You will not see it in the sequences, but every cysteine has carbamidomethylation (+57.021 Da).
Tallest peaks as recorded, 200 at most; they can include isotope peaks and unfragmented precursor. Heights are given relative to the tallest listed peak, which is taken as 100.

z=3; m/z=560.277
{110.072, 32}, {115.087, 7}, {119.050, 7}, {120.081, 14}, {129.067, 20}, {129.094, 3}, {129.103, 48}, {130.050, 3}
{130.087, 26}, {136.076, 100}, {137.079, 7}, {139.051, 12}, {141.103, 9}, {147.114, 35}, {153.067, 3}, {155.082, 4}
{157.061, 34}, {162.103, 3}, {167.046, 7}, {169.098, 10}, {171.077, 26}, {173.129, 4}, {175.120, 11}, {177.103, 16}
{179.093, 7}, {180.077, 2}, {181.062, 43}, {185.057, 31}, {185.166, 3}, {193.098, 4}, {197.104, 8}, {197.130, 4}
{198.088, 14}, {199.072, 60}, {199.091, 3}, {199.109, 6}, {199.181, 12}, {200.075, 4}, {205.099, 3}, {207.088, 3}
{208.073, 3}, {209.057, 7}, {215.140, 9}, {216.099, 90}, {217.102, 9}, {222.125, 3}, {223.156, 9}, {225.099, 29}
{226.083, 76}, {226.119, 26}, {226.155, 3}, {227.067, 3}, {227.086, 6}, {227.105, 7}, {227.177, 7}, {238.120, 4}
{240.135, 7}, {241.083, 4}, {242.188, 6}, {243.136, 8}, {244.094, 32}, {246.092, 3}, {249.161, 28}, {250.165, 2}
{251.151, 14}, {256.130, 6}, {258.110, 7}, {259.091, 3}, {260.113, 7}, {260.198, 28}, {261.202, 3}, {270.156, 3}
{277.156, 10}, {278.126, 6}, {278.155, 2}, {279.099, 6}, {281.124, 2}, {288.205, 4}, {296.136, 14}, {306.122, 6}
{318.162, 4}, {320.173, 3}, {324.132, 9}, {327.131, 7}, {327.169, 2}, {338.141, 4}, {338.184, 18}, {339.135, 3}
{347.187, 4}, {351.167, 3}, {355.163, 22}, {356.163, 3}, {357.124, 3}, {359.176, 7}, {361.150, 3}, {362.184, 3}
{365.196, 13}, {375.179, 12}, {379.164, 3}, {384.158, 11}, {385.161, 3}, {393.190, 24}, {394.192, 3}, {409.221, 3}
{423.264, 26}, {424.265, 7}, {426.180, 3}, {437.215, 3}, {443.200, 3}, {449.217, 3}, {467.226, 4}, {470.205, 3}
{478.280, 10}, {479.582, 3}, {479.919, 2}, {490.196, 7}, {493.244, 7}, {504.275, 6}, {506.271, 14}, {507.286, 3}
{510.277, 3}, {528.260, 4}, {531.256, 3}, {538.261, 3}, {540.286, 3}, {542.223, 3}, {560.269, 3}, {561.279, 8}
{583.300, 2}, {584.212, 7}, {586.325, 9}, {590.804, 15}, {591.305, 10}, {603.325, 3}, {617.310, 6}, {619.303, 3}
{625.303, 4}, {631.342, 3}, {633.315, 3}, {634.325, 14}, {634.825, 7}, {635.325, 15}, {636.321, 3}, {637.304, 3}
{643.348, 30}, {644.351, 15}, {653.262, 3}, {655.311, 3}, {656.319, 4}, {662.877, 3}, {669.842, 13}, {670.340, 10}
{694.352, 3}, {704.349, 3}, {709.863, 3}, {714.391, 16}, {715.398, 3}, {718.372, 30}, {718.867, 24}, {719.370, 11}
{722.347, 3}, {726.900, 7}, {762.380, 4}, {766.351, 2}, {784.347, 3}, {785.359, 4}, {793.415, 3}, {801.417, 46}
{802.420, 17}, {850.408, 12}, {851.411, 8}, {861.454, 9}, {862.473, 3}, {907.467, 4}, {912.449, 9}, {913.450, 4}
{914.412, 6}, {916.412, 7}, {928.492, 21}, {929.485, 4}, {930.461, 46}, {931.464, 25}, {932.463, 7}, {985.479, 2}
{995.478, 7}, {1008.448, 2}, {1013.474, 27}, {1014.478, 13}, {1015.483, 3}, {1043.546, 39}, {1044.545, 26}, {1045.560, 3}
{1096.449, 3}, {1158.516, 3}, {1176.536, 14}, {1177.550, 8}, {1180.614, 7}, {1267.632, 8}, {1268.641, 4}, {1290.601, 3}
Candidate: NEPASHLESAGYYLK
Reliability: very strong
Calculated monoisotopic mass: 1677.7999 Da; Share of listed intensity explained: 59%; Bonds covered: 13 of 14; Taxon: Homo sapiens; Measured neutral mass: 1677.809 Da; Order not shown by the fragments: N1-E2
Fragment assignments:
110.07 Imm-H
129.07 int AG
129.10 y1-H2O+
130.09 y1-NH3+
136.08 Imm-Y
137.08 Imm-Y isotope
141.10 int PA-CO
147.11 y1+
169.10 int PA
197.10 int SH-CO
199.11 int EP-CO
207.09 int SH-H2O
215.14 int LE-CO
216.10 a2+
217.10 a2+ isotope
223.16 int HL-CO
225.10 int SH
226.08 b2-H2O+
227.07 b2-NH3+
227.11 int EP
238.12 int PAS-H2O
242.19 y2-H2O+
243.14 int LE
244.09 b2+
249.16 int YL-CO
250.17 int YL-CO isotope
251.15 int HL
256.13 int PAS
260.20 y2+
261.20 y2+ isotope
277.16 int YL
278.13 int ASH-H2O
296.14 int ASH
320.17 int SHL-H2O
338.18 int SHL
375.18 b7++
379.16 int SAGY
384.16 int GYY
385.16 int GYY isotope
393.19 int PASH
394.19 int PASH isotope
409.22 int ASHL
423.26 y3+
424.27 y3+ isotope
467.23 int SHLE
506.27 int PASHL
586.33 y4+
590.80 y10++
591.31 y10++ isotope
634.33 y11++
634.83 y11++ isotope
643.35 y5+
644.35 y5+ isotope
669.84 y12++
670.34 y12++ isotope
709.86 y13-NH3++
714.39 y6+
715.40 y6+ isotope
718.37 y13++
718.87 y13++ isotope
719.37 y13++ 2nd isotope
801.42 y7+
802.42 y7+ isotope
912.45 y8-H2O+
913.45 y8-H2O+ isotope
930.46 y8+
931.46 y8+ isotope
932.46 y8+ 2nd isotope
1043.55 y9+
1044.55 y9+ isotope
1180.61 y10+
1267.63 y11+
1268.64 y11+ isotope

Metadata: The sample under study is from Homo sapiens. MS/MS fragmentation: HCD.